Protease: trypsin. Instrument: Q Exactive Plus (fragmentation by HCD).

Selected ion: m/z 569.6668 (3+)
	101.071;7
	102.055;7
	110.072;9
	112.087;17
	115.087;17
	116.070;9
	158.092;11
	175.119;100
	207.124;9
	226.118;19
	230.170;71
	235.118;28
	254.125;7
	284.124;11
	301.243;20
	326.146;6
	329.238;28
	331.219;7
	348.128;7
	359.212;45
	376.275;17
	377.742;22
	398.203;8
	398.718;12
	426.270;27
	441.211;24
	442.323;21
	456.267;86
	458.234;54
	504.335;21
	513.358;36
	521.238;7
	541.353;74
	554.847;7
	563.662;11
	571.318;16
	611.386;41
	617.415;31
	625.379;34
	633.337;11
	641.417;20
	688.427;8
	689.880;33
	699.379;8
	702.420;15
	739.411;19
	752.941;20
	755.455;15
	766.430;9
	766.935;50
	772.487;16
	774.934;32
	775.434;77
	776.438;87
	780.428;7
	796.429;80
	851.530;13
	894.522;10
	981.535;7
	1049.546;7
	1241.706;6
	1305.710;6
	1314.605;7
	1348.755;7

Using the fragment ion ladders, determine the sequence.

Precursor record: m/z 569.6668 | charge 3+ | neutral mass 1705.979 Da.

y ions, from the C-terminus, starting at water plus a proton (19.018):
y1 175.119: +156.101 = R
y? 458.234: +283.115 = a gap consistent with P + W
y? 571.318: +113.084 = L/I
y? 699.379: +128.061 = Q
y? 796.429: +97.050 = P
Spacing between the final y ion and MH+: 910.56 = a gap that this step does not resolve

From a start of one proton (1.007), the b ions read from the N-terminal end:
b1 329.238: +328.231 = V with the terminal +229.16
b2 442.323: +113.085 = L/I
b3 513.358: +71.035 = A
b4 641.417: +128.059 = Q
b5 755.455: +114.038 = N

Across the two ladders, b 755.455 to the complement of y 796.429: 156.11 = R

Together the steps give [+229.1629]-VLAQNRPQL(283.115 Da)R, with each open stretch written as its mass. Leu and Ile weigh the same, so both are written L.

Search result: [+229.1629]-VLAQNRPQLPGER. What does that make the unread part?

Gap 283.115 -> PGE (283.117)
Whole peptide: calculated 1705.979 Da, measured 1705.979.

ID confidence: 0.99
Interpreted peaks:
y1 175.119
y4 458.234
y5 571.318
y6 699.379
y7 796.429
y7²⁺ 398.718
y11²⁺ 633.337
y12²⁺ 689.880
b1 329.238
b2 442.323
b3 513.358
b4 641.417
b5 755.455
b9²⁺ 625.379
b11²⁺ 702.420
b12²⁺ 766.935
y1-NH3 158.092
y4-NH3 441.211
y9-NH3 1049.546
a1 301.243
prec-H2O³⁺ 563.662
PGE internal 284.124
imm Q 101.071
imm E 102.055
imm R-NH3 112.087
tag ion 230.170